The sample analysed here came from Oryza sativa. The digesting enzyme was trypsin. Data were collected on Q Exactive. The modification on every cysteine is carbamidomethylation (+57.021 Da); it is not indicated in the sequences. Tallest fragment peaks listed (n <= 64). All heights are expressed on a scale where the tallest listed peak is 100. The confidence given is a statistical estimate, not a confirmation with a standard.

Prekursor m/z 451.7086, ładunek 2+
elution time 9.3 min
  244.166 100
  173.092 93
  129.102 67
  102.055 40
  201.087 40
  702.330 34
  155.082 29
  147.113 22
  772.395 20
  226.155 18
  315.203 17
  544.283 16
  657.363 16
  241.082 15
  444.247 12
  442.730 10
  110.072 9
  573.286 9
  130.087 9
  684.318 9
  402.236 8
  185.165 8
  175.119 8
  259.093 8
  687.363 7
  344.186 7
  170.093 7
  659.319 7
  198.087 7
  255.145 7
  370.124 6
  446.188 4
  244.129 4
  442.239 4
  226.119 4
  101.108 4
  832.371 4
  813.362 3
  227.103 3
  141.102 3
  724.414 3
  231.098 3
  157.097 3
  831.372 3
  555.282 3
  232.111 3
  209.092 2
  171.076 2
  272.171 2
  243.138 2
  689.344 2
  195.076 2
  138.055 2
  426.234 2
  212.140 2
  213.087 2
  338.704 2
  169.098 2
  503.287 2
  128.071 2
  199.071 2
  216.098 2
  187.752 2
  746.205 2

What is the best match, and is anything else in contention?
AEEEEAPK
Match probability: 0.99
Other candidates: none close

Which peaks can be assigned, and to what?
101.108  imm K
102.055  imm E
129.102  y1-H2O
130.087  y1-NH3
141.102  internal AP-CO
147.113  y1
169.098  internal AP
173.092  a2
201.087  b2
226.155  y2-H2O
231.098  internal EE-CO
241.082  internal EE-H2O
244.166  y2
259.093  internal EE
315.203  y3
426.234  y4-H2O
444.247  y4
555.282  y5-H2O
573.286  y5
684.318  y6-H2O
702.330  y6
813.362  y7-H2O
831.372  y7

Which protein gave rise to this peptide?
Os02g0285300 protein (Os02g0285300, Q6K4S7), residues 224 to 231.

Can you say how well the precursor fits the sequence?
The deviation from the calculated m/z of 451.7087 is -0.3 ppm.

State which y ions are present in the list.
y1, y2, y3, y4, y5, y6 and y7.

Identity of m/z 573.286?
The signal at m/z 573.286 is annotated y5: the last 5 residues (EEAPK), charge 1+.